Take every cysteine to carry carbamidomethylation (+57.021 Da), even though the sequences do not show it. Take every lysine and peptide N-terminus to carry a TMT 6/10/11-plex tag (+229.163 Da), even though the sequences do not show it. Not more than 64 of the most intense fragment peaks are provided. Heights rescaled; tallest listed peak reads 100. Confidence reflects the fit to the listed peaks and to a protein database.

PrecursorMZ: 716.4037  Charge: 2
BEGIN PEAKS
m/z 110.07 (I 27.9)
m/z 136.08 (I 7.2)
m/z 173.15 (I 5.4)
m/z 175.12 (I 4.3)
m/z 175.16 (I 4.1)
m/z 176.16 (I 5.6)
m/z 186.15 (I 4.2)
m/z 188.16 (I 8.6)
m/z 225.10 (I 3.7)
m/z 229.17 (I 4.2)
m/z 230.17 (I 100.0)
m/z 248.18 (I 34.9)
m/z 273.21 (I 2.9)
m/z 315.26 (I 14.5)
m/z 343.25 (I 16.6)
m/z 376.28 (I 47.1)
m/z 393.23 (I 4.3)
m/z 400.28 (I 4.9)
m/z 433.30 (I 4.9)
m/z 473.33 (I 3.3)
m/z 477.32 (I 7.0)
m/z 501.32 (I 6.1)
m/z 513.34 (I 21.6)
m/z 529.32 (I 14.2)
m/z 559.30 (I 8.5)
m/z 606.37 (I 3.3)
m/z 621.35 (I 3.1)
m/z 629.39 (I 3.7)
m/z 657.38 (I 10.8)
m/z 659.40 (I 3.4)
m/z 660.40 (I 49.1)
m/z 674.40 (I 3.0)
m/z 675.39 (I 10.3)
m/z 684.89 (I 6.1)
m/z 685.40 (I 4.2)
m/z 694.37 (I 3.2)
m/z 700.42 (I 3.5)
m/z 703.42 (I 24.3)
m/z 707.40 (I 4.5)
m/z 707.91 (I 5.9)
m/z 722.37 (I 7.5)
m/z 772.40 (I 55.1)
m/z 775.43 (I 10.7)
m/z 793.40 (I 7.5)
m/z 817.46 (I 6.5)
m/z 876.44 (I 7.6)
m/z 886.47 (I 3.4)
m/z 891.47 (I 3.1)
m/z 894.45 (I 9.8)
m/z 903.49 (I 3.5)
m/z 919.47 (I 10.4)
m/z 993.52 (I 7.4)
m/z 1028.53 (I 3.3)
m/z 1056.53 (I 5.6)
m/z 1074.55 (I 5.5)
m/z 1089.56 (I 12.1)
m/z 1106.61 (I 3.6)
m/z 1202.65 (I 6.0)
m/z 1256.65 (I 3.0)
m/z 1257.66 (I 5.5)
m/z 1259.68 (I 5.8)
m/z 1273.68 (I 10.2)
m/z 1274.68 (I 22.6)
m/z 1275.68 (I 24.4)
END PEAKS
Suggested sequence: LGEQN[Deamidated]FHK (99%)
Elemental formula: C59[13C]8H104N14[15N]2O18
Calculated mass: 1430.7924 Da
Intensity explained: 58%
Backbone bonds with an ion: 7 of 7
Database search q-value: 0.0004
Protein's organism: Homo sapiens
Observed mass: 1430.793 Da
Order not fixed by the main ion series: none
Identified fragments:
m/z 230.17: cleaved tag
m/z 772.40: b5
m/z 660.40: y3
m/z 376.28: y1
m/z 110.07: H immonium
m/z 513.34: y2
m/z 343.25: b1
m/z 315.26: a1
m/z 529.32: b3
m/z 1089.56: y7
m/z 657.38: b4
m/z 775.43: y4
m/z 919.47: b6
m/z 501.32: a3
m/z 707.91: p-H2O++ isotope
m/z 1056.53: b7
m/z 400.28: b2
m/z 707.40: p-H2O++
m/z 903.49: y5
m/z 886.47: y5-NH3
m/z 1028.53: a7
m/z 891.47: a6

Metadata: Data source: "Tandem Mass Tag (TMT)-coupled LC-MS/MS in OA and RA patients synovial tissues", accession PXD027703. In terms of species, the sample is from Homo sapiens. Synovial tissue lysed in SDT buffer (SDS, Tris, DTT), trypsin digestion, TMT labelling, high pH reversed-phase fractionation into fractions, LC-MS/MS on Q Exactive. Sample conditions: run type: fraction series; material: synovial tissue; mixed groups: rheumatoid arthritis pools and osteoarthritis pools; extract: high pH reversed-phase peptide fraction. The digesting enzyme was trypsin. Spectra from Q Exactive, fragmentation method HCD.